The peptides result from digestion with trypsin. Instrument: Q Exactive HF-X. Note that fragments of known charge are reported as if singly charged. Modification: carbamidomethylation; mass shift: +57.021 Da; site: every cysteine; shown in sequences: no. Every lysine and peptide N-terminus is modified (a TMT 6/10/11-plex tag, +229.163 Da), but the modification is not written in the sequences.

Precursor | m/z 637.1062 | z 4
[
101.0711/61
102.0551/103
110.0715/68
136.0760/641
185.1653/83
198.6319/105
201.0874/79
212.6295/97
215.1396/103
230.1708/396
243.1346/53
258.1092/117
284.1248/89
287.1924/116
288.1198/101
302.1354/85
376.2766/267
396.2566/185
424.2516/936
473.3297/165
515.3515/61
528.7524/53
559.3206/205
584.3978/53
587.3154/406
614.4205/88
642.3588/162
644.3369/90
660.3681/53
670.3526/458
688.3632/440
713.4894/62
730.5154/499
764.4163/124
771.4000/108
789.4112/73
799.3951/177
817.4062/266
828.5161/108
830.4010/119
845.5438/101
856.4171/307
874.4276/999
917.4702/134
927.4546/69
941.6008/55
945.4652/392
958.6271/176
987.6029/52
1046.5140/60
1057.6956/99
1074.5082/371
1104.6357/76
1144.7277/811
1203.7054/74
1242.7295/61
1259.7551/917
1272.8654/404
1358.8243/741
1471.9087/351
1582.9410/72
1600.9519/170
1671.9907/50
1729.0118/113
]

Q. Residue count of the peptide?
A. The peptide has 19 residues.

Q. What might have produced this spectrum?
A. {"GHYTEGAELVDSVLDVVRK": "99%"}

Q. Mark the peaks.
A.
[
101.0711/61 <?>
102.0551/103 <immonium E>
110.0715/68 <immonium H>
136.0760/641 <immonium Y>
185.1653/83 <?>
198.6319/105 <?>
201.0874/79 <int. AE>
212.6295/97 <b2++>
215.1396/103 <int. EL-CO>
230.1708/396 <tag ion>
243.1346/53 <int. EL>
258.1092/117 <int. EGA>
284.1248/89 <int. VDS-H2O>
287.1924/116 <b1>
288.1198/101 <int. TEG>
302.1354/85 <int. VDS>
376.2766/267 <y1>
396.2566/185 <a2>
424.2516/936 <b2>
473.3297/165 <?>
515.3515/61 <y2-NH3>
528.7524/53 <b8-H2O++>
559.3206/205 <a3>
584.3978/53 <?>
587.3154/406 <b3>
614.4205/88 <y3-NH3>
642.3588/162 <?>
644.3369/90 <?>
660.3681/53 <a4>
670.3526/458 <b4-H2O>
688.3632/440 <b4>
713.4894/62 <y4-NH3>
730.5154/499 <y4>
764.4163/124 <?>
771.4000/108 <?>
789.4112/73 <a5>
799.3951/177 <b5-H2O>
817.4062/266 <b5>
828.5161/108 <y5-NH3>
830.4010/119 <?>
845.5438/101 <y5>
856.4171/307 <b6-H2O>
874.4276/999 <b6>
917.4702/134 <a7>
927.4546/69 <b7-H2O>
941.6008/55 <y6-NH3>
945.4652/392 <b7>
958.6271/176 <y6>
987.6029/52 <?>
1046.5140/60 <a8>
1057.6956/99 <y7>
1074.5082/371 <b8>
1104.6357/76 <?>
1144.7277/811 <y8>
1203.7054/74 <?>
1242.7295/61 <y9-NH3>
1259.7551/917 <y9>
1272.8654/404 <?>
1358.8243/741 <y10>
1471.9087/351 <y11>
1582.9410/72 <y12-H2O>
1600.9519/170 <y12>
1671.9907/50 <y13>
1729.0118/113 <y14>
]